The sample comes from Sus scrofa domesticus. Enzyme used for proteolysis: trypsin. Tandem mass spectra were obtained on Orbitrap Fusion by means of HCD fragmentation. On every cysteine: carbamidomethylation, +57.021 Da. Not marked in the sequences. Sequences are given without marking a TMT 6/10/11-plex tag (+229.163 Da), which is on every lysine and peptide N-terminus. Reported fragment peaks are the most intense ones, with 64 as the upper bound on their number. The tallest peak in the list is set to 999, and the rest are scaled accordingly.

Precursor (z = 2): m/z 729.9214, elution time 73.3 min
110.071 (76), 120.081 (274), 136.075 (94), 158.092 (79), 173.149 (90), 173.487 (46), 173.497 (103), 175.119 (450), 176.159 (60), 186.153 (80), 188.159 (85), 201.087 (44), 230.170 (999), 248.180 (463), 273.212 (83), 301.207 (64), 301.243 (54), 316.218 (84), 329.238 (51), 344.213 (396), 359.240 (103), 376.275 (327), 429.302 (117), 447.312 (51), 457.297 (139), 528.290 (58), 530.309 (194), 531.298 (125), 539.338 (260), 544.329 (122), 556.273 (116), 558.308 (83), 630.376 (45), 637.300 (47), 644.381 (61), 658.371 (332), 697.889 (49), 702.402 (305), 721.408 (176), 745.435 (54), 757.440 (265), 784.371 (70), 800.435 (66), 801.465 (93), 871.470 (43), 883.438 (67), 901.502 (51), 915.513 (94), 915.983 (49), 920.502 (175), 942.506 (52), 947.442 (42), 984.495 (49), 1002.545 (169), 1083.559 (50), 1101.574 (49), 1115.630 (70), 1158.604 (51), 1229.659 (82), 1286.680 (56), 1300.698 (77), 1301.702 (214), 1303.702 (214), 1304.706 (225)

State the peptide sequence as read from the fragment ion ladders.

The 2+ precursor at m/z 729.9214 corresponds to a neutral mass of 1457.828 Da.

y ions: C-terminus first, starting mass water plus a proton (19.018):
y1 376.275: +357.257 = K(+229.16)
y2 539.338: +163.063 = Y
y3 702.402: +163.064 = Y
y4 801.465: +99.063 = V
y5 915.513: +114.048 = N
y6 1002.545: +87.032 = S
y7 1115.630: +113.085 = L/I
From the last y ion to the intact peptide (MH+): 343.21 = N with the terminal +229.16

In the b series, reading runs from the N-terminus and begins at a proton (1.007):
b1 344.213: +343.206 = N with the terminal +229.16
b2 457.297: +113.084 = L/I
b3 544.329: +87.032 = S
b4 658.371: +114.042 = N
b5 757.440: +99.069 = V
b6 920.502: +163.062 = Y
b7 1083.559: +163.057 = Y
Remaining mass between the last b ion and MH+ - H2O: 357.27 = K(+229.16)

The peptide that matches is NLSNVYYK, with a calculated mass of 1457.828 Da. These steps cannot tell L from I.

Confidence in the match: 99%
Explained peaks: [(136.075, "immonium Y"), (230.170, "cleaved tag"), (316.218, "a1"), (344.213, "b1"), (376.275, "y1"), (429.302, "a2"), (457.297, "b2"), (539.338, "y2"), (544.329, "b3"), (630.376, "a4"), (658.371, "b4"), (702.402, "y3"), (721.408, "parent-NH3 2+"), (757.440, "b5"), (801.465, "y4"), (915.513, "y5"), (920.502, "b6"), (1002.545, "y6"), (1083.559, "b7"), (1115.630, "y7")]